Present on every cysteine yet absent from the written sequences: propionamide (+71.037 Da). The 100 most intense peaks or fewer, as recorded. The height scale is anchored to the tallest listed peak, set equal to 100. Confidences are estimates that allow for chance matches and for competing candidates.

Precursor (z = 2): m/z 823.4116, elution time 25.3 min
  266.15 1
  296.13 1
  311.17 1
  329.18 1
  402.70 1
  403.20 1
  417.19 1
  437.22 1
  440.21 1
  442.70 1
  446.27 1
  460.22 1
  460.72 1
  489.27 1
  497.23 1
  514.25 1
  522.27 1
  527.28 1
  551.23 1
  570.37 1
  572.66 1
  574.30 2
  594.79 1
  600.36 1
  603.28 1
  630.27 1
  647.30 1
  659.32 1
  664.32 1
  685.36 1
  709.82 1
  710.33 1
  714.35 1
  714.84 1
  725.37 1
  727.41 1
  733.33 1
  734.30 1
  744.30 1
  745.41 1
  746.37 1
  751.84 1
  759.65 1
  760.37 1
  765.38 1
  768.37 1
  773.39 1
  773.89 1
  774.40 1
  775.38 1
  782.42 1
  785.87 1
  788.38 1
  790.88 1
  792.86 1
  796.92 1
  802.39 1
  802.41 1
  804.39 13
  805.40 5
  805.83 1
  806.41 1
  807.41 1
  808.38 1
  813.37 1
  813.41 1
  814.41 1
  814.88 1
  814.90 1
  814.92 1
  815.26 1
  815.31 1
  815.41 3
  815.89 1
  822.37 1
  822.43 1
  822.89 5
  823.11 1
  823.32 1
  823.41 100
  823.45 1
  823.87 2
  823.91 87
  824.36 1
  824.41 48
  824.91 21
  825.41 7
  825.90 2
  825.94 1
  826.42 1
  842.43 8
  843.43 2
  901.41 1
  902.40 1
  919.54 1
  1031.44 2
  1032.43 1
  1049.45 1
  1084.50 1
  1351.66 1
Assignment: LSQIGVEN(+0.98)TEENRR
Certainty: toss-up
Fragment assignments:
- y4, 574.30
- y6, 804.39
- y7^2, 460.22
- y11^2, 659.32
- b3, 329.18
- b7, 727.41
- b8, 842.43
- y7-H2O, 901.41
- y7-NH3, 902.40
- y8-NH3, 1031.44
- y12-H2O^2, 714.35
- y12-NH3^2, 714.84
- b3-H2O, 311.17
- parent-NH3^2, 814.90
- parent^2, 823.41
- y7^2 13C, 460.72
- y6 13C, 805.40
- parent^2 13C, 823.91
- parent^2 13C2, 824.41
- parent^2 13C3, 824.91
- b8 13C, 843.43

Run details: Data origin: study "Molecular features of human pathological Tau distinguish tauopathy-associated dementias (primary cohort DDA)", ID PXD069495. Species: Homo sapiens. Experimental condition: material: cerebral cortex; clinical group: chronic traumatic encephalopathy; extract: sarkosyl-insoluble fraction. Proteins were proteolysed with trypsin. The measurements were made on timsTOF Pro.